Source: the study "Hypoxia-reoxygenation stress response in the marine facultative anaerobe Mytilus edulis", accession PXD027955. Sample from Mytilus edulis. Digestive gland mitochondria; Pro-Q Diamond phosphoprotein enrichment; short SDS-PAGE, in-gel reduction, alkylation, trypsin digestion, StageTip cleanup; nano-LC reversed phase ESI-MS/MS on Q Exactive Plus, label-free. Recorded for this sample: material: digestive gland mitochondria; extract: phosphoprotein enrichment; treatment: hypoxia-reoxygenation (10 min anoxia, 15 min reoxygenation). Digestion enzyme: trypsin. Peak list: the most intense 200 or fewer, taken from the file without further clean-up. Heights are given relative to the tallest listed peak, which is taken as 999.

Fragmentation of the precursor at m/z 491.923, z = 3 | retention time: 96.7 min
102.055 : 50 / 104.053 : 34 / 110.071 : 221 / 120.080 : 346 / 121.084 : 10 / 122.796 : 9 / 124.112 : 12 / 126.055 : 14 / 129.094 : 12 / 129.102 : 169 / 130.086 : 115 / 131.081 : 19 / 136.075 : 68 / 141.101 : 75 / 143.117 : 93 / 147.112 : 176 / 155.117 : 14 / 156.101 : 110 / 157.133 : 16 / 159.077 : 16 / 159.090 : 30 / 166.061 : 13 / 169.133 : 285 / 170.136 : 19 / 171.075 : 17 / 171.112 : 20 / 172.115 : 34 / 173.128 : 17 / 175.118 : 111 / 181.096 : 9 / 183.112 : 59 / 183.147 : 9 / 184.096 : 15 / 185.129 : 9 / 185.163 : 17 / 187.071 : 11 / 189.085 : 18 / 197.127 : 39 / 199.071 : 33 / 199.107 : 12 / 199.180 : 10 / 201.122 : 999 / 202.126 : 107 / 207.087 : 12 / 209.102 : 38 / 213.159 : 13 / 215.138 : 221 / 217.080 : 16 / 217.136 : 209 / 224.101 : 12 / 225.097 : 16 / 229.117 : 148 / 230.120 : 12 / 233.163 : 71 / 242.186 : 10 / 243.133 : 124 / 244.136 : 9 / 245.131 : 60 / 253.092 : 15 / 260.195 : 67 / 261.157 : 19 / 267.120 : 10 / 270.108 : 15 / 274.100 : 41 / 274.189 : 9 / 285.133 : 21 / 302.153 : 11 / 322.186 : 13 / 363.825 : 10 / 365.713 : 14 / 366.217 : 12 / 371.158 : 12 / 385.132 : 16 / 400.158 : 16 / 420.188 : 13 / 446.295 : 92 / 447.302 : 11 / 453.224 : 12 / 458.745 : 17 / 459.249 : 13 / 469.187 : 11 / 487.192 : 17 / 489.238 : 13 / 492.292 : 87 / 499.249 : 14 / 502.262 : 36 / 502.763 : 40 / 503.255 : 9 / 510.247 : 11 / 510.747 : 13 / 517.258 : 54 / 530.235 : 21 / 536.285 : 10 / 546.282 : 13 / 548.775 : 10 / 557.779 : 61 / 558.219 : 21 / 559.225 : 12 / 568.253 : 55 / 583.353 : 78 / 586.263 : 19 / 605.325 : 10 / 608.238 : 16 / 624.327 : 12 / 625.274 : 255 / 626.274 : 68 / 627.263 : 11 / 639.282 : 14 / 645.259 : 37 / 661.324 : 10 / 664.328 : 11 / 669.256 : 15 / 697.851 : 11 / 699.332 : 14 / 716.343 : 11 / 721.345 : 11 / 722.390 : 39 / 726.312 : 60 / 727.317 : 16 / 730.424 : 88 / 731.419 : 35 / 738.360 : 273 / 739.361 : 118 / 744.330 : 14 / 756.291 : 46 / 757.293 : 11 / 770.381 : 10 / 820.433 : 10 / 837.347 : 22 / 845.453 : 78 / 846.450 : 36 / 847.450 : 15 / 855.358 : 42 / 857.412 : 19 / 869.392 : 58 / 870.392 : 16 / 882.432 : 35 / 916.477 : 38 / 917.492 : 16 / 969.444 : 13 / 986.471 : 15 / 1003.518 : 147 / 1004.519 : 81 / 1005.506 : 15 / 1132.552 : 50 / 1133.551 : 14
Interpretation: DIIESADFHSVLK
Posterior probability: 99%
Modified residues: none | Elemental formula: C66H104N16O22 | Share of listed intensity explained: 54% | Bond coverage: 10 of 12 | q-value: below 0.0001 | Residues the ladder does not order: D1-I2, S10-V11
Explained peaks:
  147.112 y1 +K
  260.195 y2 +L
  446.295 y4 +SV
  583.353 y5 +H
  730.424 y6 +F
  365.713 y6^2+
  845.453 y7 +D
  916.477 y8 +A
  458.745 y8^2+
  1003.518 y9 +S
  502.262 y9^2+
  1132.552 y10 +E
  229.117 b2 +DI
  744.330 b7
  664.328 b12^2+
  129.102 y1-18
  130.086 y1-17
  242.186 y2-18
  215.138 y4-17^2+
  557.779 y10-18^2+
  201.122 a2
  716.343 a7
  131.081 int SA-28
  159.077 int SA
  185.163 int VL-28
  187.071 int AD
  189.085 int ES-28
  199.071 int ES-18
  207.087 int HS-18
  213.159 int VL
  217.080 int ES
  225.097 int HS
  243.133 int IE
  274.100 int SAD
  285.133 int FH
  400.158 int DFH
  487.192 int DFHS
  102.055 imm. E
  110.071 imm. H
  120.080 imm. F
  121.084 imm. F iso1
  202.126 a2 iso1
  230.120 b2 iso1
  244.136 int IE iso1
  366.217 y6^2+ iso1
  447.302 y4 iso1
  459.249 y8^2+ iso1
  502.763 y9^2+ iso1
  846.450 y7 iso1
  847.450 y7 iso2
  1004.519 y9 iso1
  1133.551 y10 iso1